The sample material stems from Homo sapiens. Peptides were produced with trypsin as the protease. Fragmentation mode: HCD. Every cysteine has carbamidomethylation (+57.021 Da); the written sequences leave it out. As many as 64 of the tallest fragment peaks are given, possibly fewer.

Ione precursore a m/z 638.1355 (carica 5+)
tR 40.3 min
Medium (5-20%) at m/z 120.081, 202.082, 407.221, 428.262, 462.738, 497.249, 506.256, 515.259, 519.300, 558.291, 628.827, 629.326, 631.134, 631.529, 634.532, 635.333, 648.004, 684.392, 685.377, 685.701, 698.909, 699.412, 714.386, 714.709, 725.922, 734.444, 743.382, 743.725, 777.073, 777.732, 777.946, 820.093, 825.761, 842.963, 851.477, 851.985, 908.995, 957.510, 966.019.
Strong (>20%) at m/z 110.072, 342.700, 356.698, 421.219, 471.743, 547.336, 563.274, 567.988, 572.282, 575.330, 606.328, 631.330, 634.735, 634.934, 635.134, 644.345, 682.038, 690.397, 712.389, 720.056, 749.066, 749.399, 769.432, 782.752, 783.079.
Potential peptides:
* RLTGFHETSNINDFSAGVANRSASIRIPR | good, 90%
Molecular formula: C136H220N46O43 | Calculated mass: 3185.6442 Da | Precursor error: -1.0 ppm | Share of listed intensity explained: 80% | Protein: Glutamine synthetase (GLUL, P15104) | Organism: Homo sapiens | Measured neutral mass: 3185.641 Da | Residues the ladder does not order: R1-G4, S15-A16, G17-R29
Peak labels:
ion	m/z
immonium H	110.072
immonium F	120.081
internal SN	202.082
b6(2+)	356.698
b7(2+)	421.219
b4	428.262
b8-H2O(2+)	462.738
b8(2+)	471.743
b9-H2O(2+)	506.256
b9(2+)	515.259
a5	547.336
b10-H2O(2+)	563.274
y16(3+)	567.988
b10(2+)	572.282
b5	575.330
y17(3+)	606.328
b11(2+)	628.827
b11(2+)+i	629.326
prec-H2O(5+)	634.532
prec-NH3(5+)	634.735
prec-NH3(5+)+i	634.934
prec-NH3(5+)+2i	635.134
prec-NH3(5+)+3i	635.333
y18(3+)	644.345
y19(3+)	682.038
a6	684.392
y13-NH3(2+)	690.397
y13(2+)	698.909
y13(2+)+i	699.412
b6	712.389
y20(3+)	720.056
y14-NH3(2+)	725.922
y21(3+)	749.066
y21(3+)+i	749.399
y15-NH3(2+)	769.432
y15(2+)	777.946
y22(3+)	782.752
y23(3+)	825.761
y16-NH3(2+)	842.963
y16(2+)	851.477
y16(2+)+i	851.985
y17(2+)	908.995
y18-NH3(2+)	957.510
y18(2+)	966.019